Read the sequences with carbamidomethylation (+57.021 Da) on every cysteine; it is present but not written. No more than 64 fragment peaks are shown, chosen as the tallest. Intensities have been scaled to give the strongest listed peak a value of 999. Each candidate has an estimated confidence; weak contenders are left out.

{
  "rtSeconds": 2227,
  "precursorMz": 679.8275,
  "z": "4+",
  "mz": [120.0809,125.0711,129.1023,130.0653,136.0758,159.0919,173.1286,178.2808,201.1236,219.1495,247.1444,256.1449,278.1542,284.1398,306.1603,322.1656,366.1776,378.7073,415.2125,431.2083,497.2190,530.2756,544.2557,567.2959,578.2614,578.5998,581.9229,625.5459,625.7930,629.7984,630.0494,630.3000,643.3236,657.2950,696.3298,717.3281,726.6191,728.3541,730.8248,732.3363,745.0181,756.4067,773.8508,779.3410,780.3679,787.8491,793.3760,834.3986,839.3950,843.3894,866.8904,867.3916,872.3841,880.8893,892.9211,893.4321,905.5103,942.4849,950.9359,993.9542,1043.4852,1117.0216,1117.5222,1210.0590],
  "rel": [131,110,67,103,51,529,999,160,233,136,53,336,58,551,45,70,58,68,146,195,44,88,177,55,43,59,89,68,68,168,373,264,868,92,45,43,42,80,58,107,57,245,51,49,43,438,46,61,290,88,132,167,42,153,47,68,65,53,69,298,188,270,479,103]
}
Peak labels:
278.1542: y2
415.2125: y3
544.2557: y4
643.3236: y5
322.1656: y5^2
756.4067: y6
378.7073: y6^2
942.4849: y7
843.3894: y13^2
892.9211: y14^2
993.9542: y16^2
1043.4852: y17^2
1117.0216: y18^2
745.0181: y18^3
1210.0590: y19^2
839.3950: y20^3
629.7984: y20^4
201.1236: b2
129.1023: y1-18
173.1286: a2
219.1495: int. FV-28
247.1444: int. FV
256.1449: int. PW-28
284.1398: int. PW
366.1776: int. VEH
431.2083: int. PWF
497.2190: int. VEHM
530.2756: int. PWFV
732.3363: int. PWFVSD
120.0809: Imm-F
159.0919: Imm-W
630.0494: y20^4 13C
630.3000: y20^4 13C2
1117.5222: y18^2 13C
Hits:
* SIPWFVSDVTEHDFNWIVEHMK, 0.99
PTMs: none
Molecular formula: C127H178N30O35S
Theoretical neutral mass: 2715.2792 Da
Intensity explained: 75%
Bonds covered: 13 of 21
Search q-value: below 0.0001

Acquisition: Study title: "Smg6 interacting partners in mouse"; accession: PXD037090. Species: Mus musculus. The sample: material: chromatoid body from testis; genotype: control (Smg6 floxed, Ngn3-Cre negative); extract: DDX4 immunoprecipitation (chromatoid body isolation). The digesting enzyme was trypsin. Instrument: LTQ Orbitrap Elite; fragmentation: HCD.